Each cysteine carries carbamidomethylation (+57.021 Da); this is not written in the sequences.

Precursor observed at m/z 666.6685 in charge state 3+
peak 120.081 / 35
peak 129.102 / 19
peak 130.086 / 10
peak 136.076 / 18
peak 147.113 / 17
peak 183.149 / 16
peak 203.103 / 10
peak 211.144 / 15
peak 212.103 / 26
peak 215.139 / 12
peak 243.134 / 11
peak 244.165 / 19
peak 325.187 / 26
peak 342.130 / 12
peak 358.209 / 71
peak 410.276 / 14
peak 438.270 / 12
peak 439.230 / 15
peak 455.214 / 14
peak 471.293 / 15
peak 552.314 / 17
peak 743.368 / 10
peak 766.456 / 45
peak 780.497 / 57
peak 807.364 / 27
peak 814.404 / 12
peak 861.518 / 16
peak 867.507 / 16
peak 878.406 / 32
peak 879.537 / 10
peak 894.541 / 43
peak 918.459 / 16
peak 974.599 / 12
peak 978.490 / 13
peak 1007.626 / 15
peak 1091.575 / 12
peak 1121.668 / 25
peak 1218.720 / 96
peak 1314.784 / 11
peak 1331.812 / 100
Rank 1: TTLTAALTM(diox)ALASM(ox)GNSAPK [0.35]
Precursor neutral mass: 1996.984 Da
Ion assignments:
* 878.406 = y9
* 807.364 = y8
* 244.165 = y2
* 129.102 = y1-H2O
* 147.113 = y1
* 918.459 = b9-H2O
* 814.404 = y9-CH4SO
* 743.368 = y8-CH4SO
* 130.086 = y1-NH3
* 203.103 = b2

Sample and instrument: The origin of the sample is Nicotiana benthamiana. Sample conditions: material: leaf nuclear fractions and isolated Cajal bodies; extract: fluorescence-activated sorted nuclei and particles, crosslink reversed; method: label-free, Orbitrap Exploris 480, top20 HCD; pooled peak list. enzyme=trypsin. Fragment m/z values are singly charged equivalents where a charge could be assigned, and as recorded otherwise.